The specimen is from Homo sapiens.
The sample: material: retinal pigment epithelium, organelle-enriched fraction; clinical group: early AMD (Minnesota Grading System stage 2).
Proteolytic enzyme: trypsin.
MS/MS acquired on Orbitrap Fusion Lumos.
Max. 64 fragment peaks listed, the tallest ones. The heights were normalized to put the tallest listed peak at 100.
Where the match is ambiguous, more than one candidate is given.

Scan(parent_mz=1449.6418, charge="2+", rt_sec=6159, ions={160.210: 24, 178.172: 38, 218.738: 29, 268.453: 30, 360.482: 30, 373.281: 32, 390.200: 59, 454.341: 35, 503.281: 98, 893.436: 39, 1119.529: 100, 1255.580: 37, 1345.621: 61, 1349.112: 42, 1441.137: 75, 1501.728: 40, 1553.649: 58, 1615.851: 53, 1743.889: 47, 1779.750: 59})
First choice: MAADDVEEYMIERPEPEFQDLNEK
Probability: 0.90
Modified residues: none
Calculated mass: 2897.2735 Da
Precursor error: -1.5 ppm
Matched intensity: 64%
Backbone bonds with an ion: 7 of 23
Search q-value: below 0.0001
Precursor neutral mass: 2897.269 Da
Residues whose order the peaks leave open: M1-D4, D5-E12, P14-E15, P16-E17, F18-D20, N22-K24
Assigned peaks:
m/z 390.20: y3
m/z 503.28: y4
m/z 893.44: y7
m/z 1119.53: y9
m/z 1345.62: y11
m/z 1501.73: y12
m/z 1255.58: y20^2
m/z 1553.65: b13
m/z 1779.75: b15
m/z 1441.14: precursor-NH3^2